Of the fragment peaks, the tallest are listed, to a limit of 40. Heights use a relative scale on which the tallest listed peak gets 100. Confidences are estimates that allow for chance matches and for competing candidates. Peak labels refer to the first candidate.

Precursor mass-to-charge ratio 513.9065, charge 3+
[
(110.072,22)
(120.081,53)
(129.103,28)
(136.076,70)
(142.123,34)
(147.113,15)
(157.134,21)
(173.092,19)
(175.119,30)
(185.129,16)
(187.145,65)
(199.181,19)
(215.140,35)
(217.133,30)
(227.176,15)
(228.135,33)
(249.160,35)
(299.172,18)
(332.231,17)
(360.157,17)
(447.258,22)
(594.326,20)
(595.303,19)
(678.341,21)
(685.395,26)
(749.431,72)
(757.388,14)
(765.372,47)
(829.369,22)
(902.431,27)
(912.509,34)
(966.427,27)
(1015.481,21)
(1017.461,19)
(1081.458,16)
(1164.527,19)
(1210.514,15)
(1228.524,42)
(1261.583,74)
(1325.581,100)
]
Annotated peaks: 110.072 = imm(H), 120.081 = imm(F), 175.119 = y1, 187.145 = a2, 215.140 = b2, 360.157 = int PFD, 595.303 = y4, 678.341 = y5-64, 765.372 = y6-64, 829.369 = y6, 902.431 = y7-64, 966.427 = y7, 1017.461 = y8-64, 1081.458 = y8, 1164.527 = y9-64, 1210.514 = y9-18, 1228.524 = y9, 1261.583 = y10-64, 1325.581 = y10
Leading candidate: ITPFDHSM[Oxidation]FC[Carbamidomethyl]LR
Est. probability: 0.99
Next best: nothing close
PTMs: oxidation on M8 and carbamidomethylation on C10
Formula: C68H102N18O19S2
Error: -2.2 ppm
Share of listed intensity explained: 54%
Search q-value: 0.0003
Measured neutral mass: 1538.698 Da
Residues whose order the peaks leave open: I1-T2, S7-M8, F9-L11

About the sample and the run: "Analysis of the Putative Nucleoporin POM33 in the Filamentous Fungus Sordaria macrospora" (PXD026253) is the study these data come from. Sample source (organism): Sordaria macrospora. Experimental condition: material: mycelium; medium: biomalt maize medium (BMM), liquid; time: 3 days growth; extract: anti-TagRFP-T pulldown, in-gel tryptic digest. For digestion, trypsin was used. Which instrument? Q Exactive HF. The software merged each recognised isotope cluster into one peak at charge 1.